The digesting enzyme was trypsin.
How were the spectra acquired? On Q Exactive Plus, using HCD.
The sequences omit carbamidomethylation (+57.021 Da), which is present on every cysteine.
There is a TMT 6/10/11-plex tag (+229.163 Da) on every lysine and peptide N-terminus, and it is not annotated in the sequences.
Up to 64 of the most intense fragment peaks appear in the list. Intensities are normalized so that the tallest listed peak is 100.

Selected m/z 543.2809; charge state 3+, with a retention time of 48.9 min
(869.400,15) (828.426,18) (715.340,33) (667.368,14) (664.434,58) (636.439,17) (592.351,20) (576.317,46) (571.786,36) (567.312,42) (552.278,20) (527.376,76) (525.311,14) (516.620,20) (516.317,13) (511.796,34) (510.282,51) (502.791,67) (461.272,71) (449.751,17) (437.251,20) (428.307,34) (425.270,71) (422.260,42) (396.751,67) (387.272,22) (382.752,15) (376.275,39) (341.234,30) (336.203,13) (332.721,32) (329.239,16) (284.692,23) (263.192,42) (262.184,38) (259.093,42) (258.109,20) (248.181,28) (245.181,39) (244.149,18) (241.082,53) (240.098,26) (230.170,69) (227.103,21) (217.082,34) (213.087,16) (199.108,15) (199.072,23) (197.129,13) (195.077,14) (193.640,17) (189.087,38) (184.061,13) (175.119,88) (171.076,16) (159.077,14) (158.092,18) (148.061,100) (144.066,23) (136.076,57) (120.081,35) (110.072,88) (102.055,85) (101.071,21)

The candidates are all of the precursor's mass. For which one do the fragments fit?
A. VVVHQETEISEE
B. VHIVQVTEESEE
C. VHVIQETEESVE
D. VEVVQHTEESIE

Answer: A

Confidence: secure
Annotated peaks:
  101.071 Imm-Q
  102.055 Imm-E
  110.072 Imm-H
  148.061 y1
  230.170 cleaved tag
  259.093 y2-H2O
  329.239 b1
  332.721 b4^2
  336.203 VVH internal
  396.751 b5^2
  428.307 b2
  461.272 b6^2
  502.791 b7-H2O^2
  511.796 b7^2
  527.376 b3
  567.312 b8-H2O^2
  576.317 b8^2
  636.439 a4
  664.434 b4
  667.368 b10-H2O^2